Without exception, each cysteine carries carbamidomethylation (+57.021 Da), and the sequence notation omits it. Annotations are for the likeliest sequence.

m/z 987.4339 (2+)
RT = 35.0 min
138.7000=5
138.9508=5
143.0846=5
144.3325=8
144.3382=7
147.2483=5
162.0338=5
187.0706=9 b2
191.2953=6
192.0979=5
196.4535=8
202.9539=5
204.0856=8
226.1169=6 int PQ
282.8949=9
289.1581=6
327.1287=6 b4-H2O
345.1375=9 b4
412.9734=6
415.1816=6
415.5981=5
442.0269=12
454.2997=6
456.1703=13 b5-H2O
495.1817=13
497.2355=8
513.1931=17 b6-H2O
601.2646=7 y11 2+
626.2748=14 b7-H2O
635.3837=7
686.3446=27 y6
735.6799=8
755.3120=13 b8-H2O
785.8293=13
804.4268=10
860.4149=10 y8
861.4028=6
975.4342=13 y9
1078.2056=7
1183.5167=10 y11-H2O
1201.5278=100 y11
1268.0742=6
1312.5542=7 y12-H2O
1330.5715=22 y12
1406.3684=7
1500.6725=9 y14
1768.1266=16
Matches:
  EGTGEGLEPEDSSPQDAQK 0.90
Calculated monoisotopic mass: 1972.8498 Da; Backbone bonds with an ion: 8 of 18; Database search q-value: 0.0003; Source protein: R3H domain containing 2 (R3HDM2, A0A671Y1B7); Protein positions: 36-54; Species: Sparus aurata; Observed mass: 1972.853 Da; Residues whose order the peaks leave open: E1-G2, T3-G4, G6-L7, P9-E10, P14-K19

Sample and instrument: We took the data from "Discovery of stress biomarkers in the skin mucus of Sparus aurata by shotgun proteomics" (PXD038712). Organism(s): Sparus aurata. The sample: material: skin mucus; treatment: hypoxia. The proteins underwent trypsin digestion. Note that the instrument was Q Exactive.